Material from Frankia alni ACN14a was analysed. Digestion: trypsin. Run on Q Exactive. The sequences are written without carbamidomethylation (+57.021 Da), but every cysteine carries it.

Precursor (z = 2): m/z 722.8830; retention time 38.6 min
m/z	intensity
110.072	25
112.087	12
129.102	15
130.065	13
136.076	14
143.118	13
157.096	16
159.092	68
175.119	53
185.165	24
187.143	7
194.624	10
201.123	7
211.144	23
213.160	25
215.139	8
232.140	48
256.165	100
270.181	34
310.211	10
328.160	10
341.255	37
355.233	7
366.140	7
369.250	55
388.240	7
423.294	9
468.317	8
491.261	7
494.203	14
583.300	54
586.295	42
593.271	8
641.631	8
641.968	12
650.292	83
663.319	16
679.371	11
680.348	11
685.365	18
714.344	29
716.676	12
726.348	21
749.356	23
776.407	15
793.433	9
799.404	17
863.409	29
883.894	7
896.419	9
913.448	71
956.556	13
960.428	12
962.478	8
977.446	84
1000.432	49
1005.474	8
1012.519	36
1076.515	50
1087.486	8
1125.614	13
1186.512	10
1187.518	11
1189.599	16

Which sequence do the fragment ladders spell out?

The precursor sits at m/z 722.8830 with charge 2+, so the neutral mass is 1443.751 Da.

Here is the y series, read from the C-terminus and starting from water plus a proton (19.018):
y1 175.119: +156.101 = R
y2 232.140: +57.021 = G
y4 494.203: +262.063 = a gap that could be D + M(+15.99), or M + M
y5 593.271: +99.068 = V
y6 650.292: +57.021 = G
y7 749.356: +99.064 = V
y8 863.409: +114.053 = N
y9 977.446: +114.037 = N
y10 1076.515: +99.069 = V
y11 1189.599: +113.084 = L/I
Beyond the last y ion, up to the whole peptide (MH+): 255.16 = a gap that could be R + V

b-ion series, N-terminus onward, starting at 1.007 (a proton):
b ion 157.096: +156.089 = a gap that could be R, or G + V
b ion 256.165: +99.069 = V
b ion 369.250: +113.085 = L/I
b ion 468.317: +99.067 = V

Combined: [156.089]VLVNNVGV[262.063]GR. These steps give only the mass of each gap. Read L as L or I.

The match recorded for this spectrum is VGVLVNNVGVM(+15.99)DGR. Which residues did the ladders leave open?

156.089: VG, 156.090 by calculation
262.063: M(+15.99)D, 262.062 by calculation
Its calculated mass is 1443.750 Da, and the precursor gives 1443.751.

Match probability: 99%
Peaks accounted for: [(256.165, "b3"), (977.446, "y9"), (650.292, "y6"), (913.448, "y9-CH4SO"), (369.250, "b4"), (175.119, "y1"), (1076.515, "y10"), (232.140, "y2"), (586.295, "y11-H2O++"), (341.255, "a4"), (1012.519, "y10-CH4SO"), (270.181, "int(GVL)"), (863.409, "y8"), (213.160, "int(VL)"), (185.165, "int(VL-CO)"), (749.356, "y7"), (685.365, "y7-CH4SO"), (799.404, "y8-CH4SO"), (1189.599, "y11"), (157.096, "b2"), (129.102, "a2"), (494.203, "y4"), (960.428, "y9-NH3"), (112.087, "imm R-NH3"), (679.371, "b7-NH3"), (328.160, "int(VNN)"), (593.271, "y5"), (468.317, "b5")]